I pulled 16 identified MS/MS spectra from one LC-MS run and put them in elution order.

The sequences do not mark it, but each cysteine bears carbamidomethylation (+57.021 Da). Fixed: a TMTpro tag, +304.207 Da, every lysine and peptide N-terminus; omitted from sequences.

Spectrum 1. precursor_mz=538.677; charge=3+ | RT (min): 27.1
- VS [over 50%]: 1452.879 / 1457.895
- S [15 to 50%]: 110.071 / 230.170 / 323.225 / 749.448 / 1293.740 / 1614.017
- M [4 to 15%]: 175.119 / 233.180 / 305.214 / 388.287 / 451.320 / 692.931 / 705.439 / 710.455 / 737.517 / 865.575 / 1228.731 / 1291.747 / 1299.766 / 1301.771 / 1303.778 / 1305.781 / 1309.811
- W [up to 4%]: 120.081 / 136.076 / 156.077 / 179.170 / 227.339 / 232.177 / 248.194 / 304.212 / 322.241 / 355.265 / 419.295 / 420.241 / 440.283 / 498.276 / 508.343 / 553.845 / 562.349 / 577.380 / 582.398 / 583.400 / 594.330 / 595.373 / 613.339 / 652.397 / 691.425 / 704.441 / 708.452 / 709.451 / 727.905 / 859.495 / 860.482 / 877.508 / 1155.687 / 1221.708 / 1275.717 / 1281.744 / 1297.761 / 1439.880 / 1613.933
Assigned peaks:
305.214,intact tag
451.320,y1+
508.343,y2+
553.845,b5++
595.373,y3+
652.397,y4+
737.517,b1+
749.448,y5+
859.495,y6-H2O+
860.482,y6-NH3+
865.575,b2+
877.508,y6+
1614.017,precursor+
Interpretation: KQPGSGK
Probability: 90%

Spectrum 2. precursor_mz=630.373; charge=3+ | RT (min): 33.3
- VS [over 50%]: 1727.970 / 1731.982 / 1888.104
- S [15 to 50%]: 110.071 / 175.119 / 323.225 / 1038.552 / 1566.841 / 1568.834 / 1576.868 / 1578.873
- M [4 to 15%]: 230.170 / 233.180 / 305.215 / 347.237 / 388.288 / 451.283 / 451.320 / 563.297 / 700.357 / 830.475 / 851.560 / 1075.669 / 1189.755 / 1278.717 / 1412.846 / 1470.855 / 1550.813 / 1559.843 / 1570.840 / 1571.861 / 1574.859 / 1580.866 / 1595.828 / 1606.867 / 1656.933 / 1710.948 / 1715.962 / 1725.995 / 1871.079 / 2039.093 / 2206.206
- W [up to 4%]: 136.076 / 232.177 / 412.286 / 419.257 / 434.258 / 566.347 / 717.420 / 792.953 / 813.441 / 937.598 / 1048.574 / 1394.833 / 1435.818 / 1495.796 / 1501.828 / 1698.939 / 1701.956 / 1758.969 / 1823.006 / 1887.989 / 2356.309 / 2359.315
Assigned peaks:
110.071,immonium H
175.119,y1+
305.215,intact tag
419.257,b1+
563.297,y5+
700.357,y6+
813.441,y7+
851.560,b2+
1038.552,y9+
1189.755,b5+
1470.855,y10+
Interpretation: NKPQLHSMVAR
Probability: 90%

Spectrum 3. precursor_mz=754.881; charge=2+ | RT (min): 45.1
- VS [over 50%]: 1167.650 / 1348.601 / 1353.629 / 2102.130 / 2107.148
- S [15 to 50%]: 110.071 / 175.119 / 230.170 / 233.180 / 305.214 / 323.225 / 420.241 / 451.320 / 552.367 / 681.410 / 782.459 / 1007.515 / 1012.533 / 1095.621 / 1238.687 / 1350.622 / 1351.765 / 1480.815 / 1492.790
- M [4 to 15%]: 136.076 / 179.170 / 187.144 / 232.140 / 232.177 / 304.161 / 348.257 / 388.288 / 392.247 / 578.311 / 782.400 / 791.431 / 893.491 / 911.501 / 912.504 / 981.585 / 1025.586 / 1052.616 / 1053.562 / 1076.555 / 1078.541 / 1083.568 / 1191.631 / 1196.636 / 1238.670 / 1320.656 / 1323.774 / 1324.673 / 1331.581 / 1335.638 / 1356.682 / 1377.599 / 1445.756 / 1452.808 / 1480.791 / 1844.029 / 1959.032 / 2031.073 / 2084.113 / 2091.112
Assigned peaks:
136.076,immonium Y
175.119,y1+
304.161,y2+
305.214,intact tag
392.247,b1+
782.400,b5-H2O+
1076.555,b7+
Interpretation: SASYSYLEER
Probability: 90%

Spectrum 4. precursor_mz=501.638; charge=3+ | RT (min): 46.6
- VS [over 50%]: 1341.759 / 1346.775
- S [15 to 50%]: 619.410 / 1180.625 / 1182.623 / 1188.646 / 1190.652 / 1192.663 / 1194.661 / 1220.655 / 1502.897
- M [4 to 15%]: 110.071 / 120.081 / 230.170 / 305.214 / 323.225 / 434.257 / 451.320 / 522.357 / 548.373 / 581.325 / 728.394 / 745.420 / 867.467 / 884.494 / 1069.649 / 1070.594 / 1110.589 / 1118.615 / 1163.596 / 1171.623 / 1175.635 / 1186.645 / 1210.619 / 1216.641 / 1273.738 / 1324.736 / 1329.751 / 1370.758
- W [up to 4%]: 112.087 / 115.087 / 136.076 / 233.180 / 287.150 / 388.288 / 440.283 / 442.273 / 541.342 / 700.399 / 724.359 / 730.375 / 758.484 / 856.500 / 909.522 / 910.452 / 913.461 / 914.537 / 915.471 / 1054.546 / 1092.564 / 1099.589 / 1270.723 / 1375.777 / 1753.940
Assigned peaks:
112.087,immonium R-NH3
120.081,immonium F
305.214,intact tag
434.257,b1+
451.320,y1+
522.357,y2+
581.325,b2+
619.410,y3+
700.399,a3+
728.394,b3+
758.484,y4-NH3+
856.500,a4+
867.467,b4-NH3+
884.494,b4+
1069.649,y6+
1502.897,precursor+
Interpretation: EFFRPAK
Probability: 90%

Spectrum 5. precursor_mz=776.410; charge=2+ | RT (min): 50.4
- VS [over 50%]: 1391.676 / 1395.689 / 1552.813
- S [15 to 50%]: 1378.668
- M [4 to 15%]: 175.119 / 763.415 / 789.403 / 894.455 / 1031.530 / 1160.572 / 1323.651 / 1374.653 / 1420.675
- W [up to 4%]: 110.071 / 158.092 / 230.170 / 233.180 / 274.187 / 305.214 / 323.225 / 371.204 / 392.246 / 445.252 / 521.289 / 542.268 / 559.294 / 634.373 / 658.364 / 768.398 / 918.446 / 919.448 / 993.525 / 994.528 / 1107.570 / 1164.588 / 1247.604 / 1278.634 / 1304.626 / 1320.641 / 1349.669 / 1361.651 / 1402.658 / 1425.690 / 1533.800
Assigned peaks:
158.092,y1-NH3+
175.119,y1+
274.187,y2+
305.214,intact tag
371.204,y3-NH3+
392.246,b1+
445.252,y4+
521.289,b2+
542.268,y5-NH3+
559.294,y5+
634.373,b3+
658.364,y6+
763.415,b4+
789.403,y7+
894.455,b5+
918.446,y8+
919.448,y8+ 13C
993.525,b6+
1031.530,y9+
1107.570,b7+
1160.572,y10+
1164.588,b8+
1278.634,b9+
Interpretation: SELEMVNGNVR
Probability: 99%

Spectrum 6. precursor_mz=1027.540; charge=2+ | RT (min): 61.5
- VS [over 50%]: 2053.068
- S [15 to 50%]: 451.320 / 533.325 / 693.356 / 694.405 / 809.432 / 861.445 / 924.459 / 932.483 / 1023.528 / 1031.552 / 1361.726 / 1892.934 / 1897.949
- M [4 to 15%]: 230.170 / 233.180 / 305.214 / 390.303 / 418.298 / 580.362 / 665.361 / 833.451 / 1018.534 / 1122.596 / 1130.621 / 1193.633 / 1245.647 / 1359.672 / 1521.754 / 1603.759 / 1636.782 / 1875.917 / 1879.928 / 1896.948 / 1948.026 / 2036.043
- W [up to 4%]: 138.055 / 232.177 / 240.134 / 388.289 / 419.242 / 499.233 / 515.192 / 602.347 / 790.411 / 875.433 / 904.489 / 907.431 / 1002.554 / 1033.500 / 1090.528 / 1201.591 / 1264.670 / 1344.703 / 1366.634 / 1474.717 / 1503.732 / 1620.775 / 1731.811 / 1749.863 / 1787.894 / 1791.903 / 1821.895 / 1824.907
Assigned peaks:
240.134,internal PAA
305.214,intact tag
390.303,a1+
418.298,b1+
451.320,y1+
533.325,b2+
580.362,y2+
665.361,a3+
693.356,b3+
694.405,y3+
790.411,b4+
809.432,y4+
833.451,a5+
861.445,b5+
904.489,a6+
907.431,y5-NH3+
924.459,y5+
932.483,b6+
1018.534,precursor-H2O++
1023.528,y6+
1031.552,b7+
1122.596,y7+
1130.621,b8+
1193.633,y8+
1245.647,b9+
1264.670,y9+
1344.703,y10-NH3+
1361.726,y10+
1474.717,b11+
1503.732,y11-H2O+
1521.754,y11+
1603.759,b12+
1636.782,y12+
Interpretation: LDCPAAVVDDNEK
Probability: 99%

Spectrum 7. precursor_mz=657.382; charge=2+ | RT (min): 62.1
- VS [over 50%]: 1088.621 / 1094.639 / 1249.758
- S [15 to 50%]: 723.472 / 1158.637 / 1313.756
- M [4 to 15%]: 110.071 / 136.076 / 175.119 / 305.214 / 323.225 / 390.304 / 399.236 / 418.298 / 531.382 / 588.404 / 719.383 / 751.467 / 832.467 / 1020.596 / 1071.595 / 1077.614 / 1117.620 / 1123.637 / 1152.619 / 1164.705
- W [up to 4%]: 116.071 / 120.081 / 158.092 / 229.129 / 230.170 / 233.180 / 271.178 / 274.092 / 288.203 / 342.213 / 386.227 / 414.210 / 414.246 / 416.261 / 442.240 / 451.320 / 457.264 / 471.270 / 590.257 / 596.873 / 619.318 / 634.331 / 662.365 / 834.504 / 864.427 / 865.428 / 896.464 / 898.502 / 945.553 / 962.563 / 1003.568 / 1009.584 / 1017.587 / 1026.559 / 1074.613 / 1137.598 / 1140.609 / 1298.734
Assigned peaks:
136.076,immonium Y
158.092,y1-NH3+
175.119,y1+
271.178,y2-NH3+
288.203,y2+
305.214,intact tag
390.304,a1+
399.236,y3-NH3+
416.261,y3+
418.298,b1+
531.382,b2+
588.404,b3+
662.365,y5-CH4SO+
719.383,y6-CH4SO+
723.472,a4+
751.467,b4+
832.467,y7-CH4SO+
834.504,b5-CH4SO+
896.464,y7+
898.502,b5+
962.563,b6-CH4SO+
1026.559,b6+
1313.756,precursor+
Interpretation: ILGYM(+15.99)QLR
Probability: 90%

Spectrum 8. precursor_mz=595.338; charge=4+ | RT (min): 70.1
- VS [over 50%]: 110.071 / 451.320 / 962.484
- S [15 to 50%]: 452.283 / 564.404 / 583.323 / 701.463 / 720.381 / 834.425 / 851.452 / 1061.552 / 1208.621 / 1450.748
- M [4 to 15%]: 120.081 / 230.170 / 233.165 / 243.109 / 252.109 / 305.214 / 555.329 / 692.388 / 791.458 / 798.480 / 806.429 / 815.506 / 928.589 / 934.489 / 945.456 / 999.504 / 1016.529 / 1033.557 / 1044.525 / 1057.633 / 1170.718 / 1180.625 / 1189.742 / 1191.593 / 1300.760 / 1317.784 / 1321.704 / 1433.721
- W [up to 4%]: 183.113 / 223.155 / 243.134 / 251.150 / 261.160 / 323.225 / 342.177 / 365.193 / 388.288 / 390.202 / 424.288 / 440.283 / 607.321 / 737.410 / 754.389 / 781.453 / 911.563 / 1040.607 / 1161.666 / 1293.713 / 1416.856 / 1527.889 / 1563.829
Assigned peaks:
110.071,immonium H
120.081,immonium F
223.155,internal HI-CO
233.165,internal FI-CO
243.109,internal NQ
243.134,internal IE
251.150,internal HI
252.109,internal HN
261.160,internal FI
305.214,intact tag
342.177,internal NQV
365.193,internal LNH
390.202,internal FIE
424.288,a1+
451.320,y1+
452.283,b1+
555.329,a2+
564.404,y2+
583.323,b2+
692.388,a3+
701.463,y3+
720.381,b3+
798.480,y4-NH3+
806.429,a4+
815.506,y4+
834.425,b4+
911.563,y5-NH3+
928.589,y5+
934.489,a5+
945.456,b5-NH3+
962.484,b5+
1033.557,a6+
1040.607,y6-NH3+
1044.525,b6-NH3+
1057.633,y6+
1061.552,b6+
1170.718,y7+
1180.625,a7+
1191.593,b7-NH3+
1208.621,b7+
1293.713,a8+
1300.760,y8-NH3+
1317.784,y8+
1321.704,b8+
1416.856,y9+
1433.721,b9-NH3+
1450.748,b9+
1527.889,y10-NH3+
1563.829,b10+
Interpretation: FMHNQVFIELNHIK
Probability: 99%

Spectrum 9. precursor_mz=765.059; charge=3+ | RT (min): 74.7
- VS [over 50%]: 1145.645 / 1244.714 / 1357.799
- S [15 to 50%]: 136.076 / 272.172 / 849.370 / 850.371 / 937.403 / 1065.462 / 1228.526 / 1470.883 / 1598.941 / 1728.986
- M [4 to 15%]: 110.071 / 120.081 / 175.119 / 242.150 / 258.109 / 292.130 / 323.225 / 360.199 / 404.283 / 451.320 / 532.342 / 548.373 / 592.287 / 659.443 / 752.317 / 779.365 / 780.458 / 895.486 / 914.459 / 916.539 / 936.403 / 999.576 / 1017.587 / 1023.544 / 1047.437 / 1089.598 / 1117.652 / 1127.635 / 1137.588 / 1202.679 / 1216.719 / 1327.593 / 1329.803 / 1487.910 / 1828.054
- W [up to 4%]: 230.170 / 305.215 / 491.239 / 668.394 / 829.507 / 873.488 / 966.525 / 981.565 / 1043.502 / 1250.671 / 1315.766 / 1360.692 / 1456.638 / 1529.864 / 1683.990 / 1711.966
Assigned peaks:
120.081,immonium F
175.119,y1+
272.172,y2+
305.215,intact tag
404.283,b1+
532.342,b2+
780.458,b4+
895.486,b5+
914.459,y8+
966.525,b6+
1023.544,b7+
1043.502,y9+
1137.588,b8+
1250.671,b9+
Interpretation: VQFTDAGNLEPETSLDPR
Probability: 90%

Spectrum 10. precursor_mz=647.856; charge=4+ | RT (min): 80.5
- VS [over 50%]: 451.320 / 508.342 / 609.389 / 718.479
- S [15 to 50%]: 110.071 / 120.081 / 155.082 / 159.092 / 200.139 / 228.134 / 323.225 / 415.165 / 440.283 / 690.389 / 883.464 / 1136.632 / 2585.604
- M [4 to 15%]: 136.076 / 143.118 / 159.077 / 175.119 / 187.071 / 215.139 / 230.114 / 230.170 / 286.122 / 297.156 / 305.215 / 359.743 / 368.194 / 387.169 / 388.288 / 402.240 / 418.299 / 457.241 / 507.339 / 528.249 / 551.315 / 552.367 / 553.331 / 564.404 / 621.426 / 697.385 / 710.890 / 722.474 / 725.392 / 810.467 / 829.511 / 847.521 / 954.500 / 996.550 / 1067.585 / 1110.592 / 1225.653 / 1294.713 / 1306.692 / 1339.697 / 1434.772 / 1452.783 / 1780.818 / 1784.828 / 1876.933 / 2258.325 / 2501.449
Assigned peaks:
136.076,immonium Y
159.092,immonium W
230.114,internal SAA
286.122,internal PGM
305.215,intact tag
415.165,internal PGME
451.320,y1+
508.342,y2+
528.249,internal PGMEI
609.389,y3+
722.474,y4+
1110.592,b7+
1136.632,y8+
1294.713,precursor++
1339.697,b9+
1434.772,b10-H2O+
1452.783,b10+
Interpretation: NLSAAWYTQIPGMEITGK
Probability: 90%

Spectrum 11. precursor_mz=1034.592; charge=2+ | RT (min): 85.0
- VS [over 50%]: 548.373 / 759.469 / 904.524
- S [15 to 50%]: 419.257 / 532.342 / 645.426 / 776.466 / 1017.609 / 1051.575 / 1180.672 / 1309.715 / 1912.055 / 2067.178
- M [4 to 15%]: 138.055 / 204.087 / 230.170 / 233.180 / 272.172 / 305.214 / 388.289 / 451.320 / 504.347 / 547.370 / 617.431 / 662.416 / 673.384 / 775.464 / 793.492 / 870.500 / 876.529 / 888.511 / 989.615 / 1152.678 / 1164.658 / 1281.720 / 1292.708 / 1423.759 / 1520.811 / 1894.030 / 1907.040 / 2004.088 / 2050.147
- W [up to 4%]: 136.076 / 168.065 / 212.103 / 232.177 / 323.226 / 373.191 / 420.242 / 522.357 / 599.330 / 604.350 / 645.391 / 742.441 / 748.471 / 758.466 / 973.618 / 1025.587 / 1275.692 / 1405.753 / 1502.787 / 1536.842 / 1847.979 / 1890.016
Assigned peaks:
136.076,immonium Y
212.103,internal PN
305.214,intact tag
373.191,internal LMQ
419.257,b1+
451.320,y1+
504.347,a2+
532.342,b2+
548.373,y2+
617.431,a3+
645.391,y3-NH3+
645.426,b3+
662.416,y3+
742.441,y4-NH3+
748.471,a4+
759.469,y4+
776.466,b4+
870.500,y5-H2O+
876.529,a5+
888.511,y5+
904.524,b5+
989.615,a6+
1017.609,b6+
1025.587,precursor-H2O++
1051.575,y6+
1152.678,a7+
1164.658,y7+
1180.672,b7+
1275.692,y8-NH3+
1281.720,a8+
1292.708,y8+
1309.715,b8+
1405.753,y9-H2O+
1423.759,y9+
1502.787,b10-H2O+
1520.811,b10+
1536.842,y10+
Interpretation: NILMQLYEPNPK
Probability: 99%

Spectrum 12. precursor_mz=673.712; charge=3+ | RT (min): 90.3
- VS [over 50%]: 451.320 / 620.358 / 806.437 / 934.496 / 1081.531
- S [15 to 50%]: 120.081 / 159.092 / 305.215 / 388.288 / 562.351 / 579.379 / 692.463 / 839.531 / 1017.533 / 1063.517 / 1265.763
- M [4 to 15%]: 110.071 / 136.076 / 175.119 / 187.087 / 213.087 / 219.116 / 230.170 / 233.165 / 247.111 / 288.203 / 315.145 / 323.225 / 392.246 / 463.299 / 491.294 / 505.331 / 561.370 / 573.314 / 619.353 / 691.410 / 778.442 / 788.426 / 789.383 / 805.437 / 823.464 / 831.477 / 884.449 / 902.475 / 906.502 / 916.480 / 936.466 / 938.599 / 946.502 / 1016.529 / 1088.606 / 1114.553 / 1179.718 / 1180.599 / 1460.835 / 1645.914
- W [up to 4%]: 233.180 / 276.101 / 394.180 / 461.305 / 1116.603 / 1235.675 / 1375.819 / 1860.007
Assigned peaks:
120.081,immonium F
159.092,immonium W
219.116,internal M(+15.99)V-CO
247.111,internal M(+15.99)V
276.101,internal QM(+15.99)
305.215,intact tag
315.145,internal WQ
392.246,b1+
394.180,internal M(+15.99)VF
451.320,y1+
505.331,b2+
561.370,y2-H2O+
562.351,y2-NH3+
579.379,y2+
620.358,b3+
692.463,y3+
778.442,a4+
788.426,b4-H2O+
805.437,y10-H2O++
806.437,b4+
839.531,y4+
906.502,a5+
916.480,b5-H2O+
934.496,b5+
938.599,y5+
1017.533,b6-CH4SO+
1063.517,b6-H2O+
1081.531,b6+
1116.603,b7-CH4SO+
1180.599,b7+
Interpretation: SLDWQM(+15.99)VFLQK
Probability: 99%

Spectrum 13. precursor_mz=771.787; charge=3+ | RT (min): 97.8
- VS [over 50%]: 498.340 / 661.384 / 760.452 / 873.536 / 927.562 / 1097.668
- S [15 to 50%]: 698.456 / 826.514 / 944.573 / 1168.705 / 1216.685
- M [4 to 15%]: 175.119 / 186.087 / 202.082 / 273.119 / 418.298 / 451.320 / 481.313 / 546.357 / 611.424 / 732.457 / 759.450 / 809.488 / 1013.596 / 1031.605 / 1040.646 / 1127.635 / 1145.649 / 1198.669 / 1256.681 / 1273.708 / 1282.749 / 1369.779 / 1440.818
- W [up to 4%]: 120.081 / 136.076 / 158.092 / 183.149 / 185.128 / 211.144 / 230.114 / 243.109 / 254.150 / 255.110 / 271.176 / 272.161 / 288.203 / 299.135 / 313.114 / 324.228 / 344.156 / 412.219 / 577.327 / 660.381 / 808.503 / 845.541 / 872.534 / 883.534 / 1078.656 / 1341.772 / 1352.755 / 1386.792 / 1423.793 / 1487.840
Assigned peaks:
158.092,y1-NH3+
175.119,y1+
183.149,internal IP-CO
185.128,internal LA
186.087,internal NA
202.082,internal SN
211.144,internal IP
230.114,internal TQ
243.109,internal NAG
254.150,internal LAS-H2O
255.110,internal ASN-H2O
271.176,y2-NH3+
272.161,internal LAS
273.119,internal ASN
288.203,y2+
324.228,internal IPI
344.156,internal ASNA
418.298,b1+
481.313,y4-NH3+
498.340,y4+
546.357,b2+
611.424,y5+
661.384,b3+
698.456,y6+
732.457,a4+
760.452,b4+
808.503,y7-H2O+
809.488,y7-NH3+
826.514,y7+
845.541,a5+
873.536,b5+
927.562,y8+
944.573,b6+
1013.596,b7-H2O+
1031.605,b7+
1040.646,y9+
1097.668,y10+
1127.635,b8-H2O+
1145.649,b8+
1168.705,y11+
1198.669,b9-H2O+
1216.685,b9+
1256.681,b10-NH3+
1273.708,b10+
1282.749,y12+
1352.755,y13-NH3+
1369.779,y13+
1386.792,b11+
1423.793,y14-NH3+
1440.818,y14+
1487.840,b12+
Interpretation: LQDVLASNAGLTQSIPILR
Probability: 99%

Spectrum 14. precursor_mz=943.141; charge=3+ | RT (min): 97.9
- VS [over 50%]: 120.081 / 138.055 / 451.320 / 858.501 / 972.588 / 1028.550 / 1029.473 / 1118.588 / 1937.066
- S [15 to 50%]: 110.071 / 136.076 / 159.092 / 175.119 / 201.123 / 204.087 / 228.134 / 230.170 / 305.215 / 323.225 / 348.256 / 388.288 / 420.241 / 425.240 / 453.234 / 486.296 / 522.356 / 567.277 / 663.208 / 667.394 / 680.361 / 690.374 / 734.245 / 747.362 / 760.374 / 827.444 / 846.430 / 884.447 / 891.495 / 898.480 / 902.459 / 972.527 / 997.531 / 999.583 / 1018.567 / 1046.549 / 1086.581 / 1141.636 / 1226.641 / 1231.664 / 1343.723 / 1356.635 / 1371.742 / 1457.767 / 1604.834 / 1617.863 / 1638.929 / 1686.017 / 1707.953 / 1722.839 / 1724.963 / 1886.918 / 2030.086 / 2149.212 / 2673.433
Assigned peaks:
110.071,immonium H
120.081,immonium F
175.119,y1+
305.215,intact tag
420.241,b1+
760.374,y6+
884.447,b5-H2O+
902.459,b5+
997.531,b6-H2O+
1029.473,y9+
1086.581,b7+
1226.641,b9-H2O+
1356.635,y12+
Interpretation: DFFTSLAASINPMVPGDTFEAHR
Probability: 90%

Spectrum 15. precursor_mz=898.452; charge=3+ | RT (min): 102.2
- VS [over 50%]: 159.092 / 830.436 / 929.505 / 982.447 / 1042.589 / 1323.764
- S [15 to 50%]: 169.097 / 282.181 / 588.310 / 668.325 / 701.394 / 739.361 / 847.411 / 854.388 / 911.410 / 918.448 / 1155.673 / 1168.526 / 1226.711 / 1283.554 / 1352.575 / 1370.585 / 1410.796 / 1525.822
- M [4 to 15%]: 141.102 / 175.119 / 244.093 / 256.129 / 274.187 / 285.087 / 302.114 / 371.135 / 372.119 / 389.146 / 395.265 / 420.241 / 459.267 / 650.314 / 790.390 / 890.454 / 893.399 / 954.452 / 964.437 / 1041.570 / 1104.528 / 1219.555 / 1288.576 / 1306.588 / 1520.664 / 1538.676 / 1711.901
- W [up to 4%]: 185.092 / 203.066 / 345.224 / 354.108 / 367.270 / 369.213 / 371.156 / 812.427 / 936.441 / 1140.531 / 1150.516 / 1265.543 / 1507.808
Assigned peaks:
141.102,internal PA-CO
159.092,immonium W
169.097,internal PA
175.119,y1+
185.092,internal SP
203.066,internal DS
244.093,internal EN
256.129,internal SPA
274.187,y2+
282.181,internal PAL
302.114,internal WD
345.224,y3+
369.213,internal SPAL
371.135,internal WDS-H2O
371.156,internal DSPA
389.146,internal WDS
395.265,internal PALL
420.241,b1+
459.267,y4+
588.310,y5+
650.314,b3-H2O+
668.325,b3+
701.394,y6+
739.361,b4+
790.390,b5-CH4SO+
812.427,y7-H2O+
830.436,y7+
847.411,b6-CH4SO+
854.388,b5+
893.399,b6-H2O+
911.410,b6+
918.448,b7-CH4SO+
929.505,y8+
954.452,a7+
964.437,b7-H2O+
982.447,b7+
1042.589,y9+
1104.528,b8-CH4SO+
1140.531,a8+
1150.516,b8-H2O+
1155.673,y10+
1168.526,b8+
1219.555,b9-CH4SO+
1226.711,y11+
1265.543,b9-H2O+
1283.554,b9+
1306.588,b10-CH4SO+
1323.764,y12+
1352.575,b10-H2O+
1370.585,b10+
1410.796,y13+
1507.808,y14-H2O+
1520.664,b12-H2O+
1525.822,y14+
1538.676,b12+
1711.901,y15+
Interpretation: DTM(+15.99)ADGAWDSPALLVELENAVR
Probability: 99%

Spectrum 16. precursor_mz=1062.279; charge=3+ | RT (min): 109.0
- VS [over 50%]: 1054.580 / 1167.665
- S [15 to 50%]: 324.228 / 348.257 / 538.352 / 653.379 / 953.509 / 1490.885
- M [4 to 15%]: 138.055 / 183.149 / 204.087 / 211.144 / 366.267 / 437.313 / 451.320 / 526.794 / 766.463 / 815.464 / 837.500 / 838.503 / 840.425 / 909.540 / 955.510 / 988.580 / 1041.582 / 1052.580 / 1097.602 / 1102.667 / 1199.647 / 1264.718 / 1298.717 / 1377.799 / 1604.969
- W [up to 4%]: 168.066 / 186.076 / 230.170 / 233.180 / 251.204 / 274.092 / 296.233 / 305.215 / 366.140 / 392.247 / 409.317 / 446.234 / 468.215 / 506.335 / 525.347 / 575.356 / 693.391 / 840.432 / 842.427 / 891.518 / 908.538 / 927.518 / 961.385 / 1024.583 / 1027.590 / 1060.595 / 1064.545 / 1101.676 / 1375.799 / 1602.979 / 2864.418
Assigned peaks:
305.215,intact tag
324.228,internal LPL
437.313,internal LPLI
451.320,y1+
538.352,y2+
653.379,y3+
693.391,b3+
766.463,y4+
837.500,y5+
840.425,b4+
891.518,y6-NH3+
908.538,y6+
953.509,b5+
988.580,b6-CH4SO+
1024.583,a6+
1052.580,b6+
1375.799,b9+
Interpretation: M(+15.99)LQM(+15.99)LVLPLIISSLVTGMAALDSK
Probability: 90%

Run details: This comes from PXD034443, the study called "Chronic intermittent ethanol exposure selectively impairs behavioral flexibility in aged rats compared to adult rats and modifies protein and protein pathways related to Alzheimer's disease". The sample derives from Rattus norvegicus. Experimental condition: material: hippocampus; time: young adult (8 weeks old at start); tmt mix: ethanol gavage and water gavage rats; fraction: 16. The digest was prepared with trypsin. Spectra were acquired on Q Exactive HF.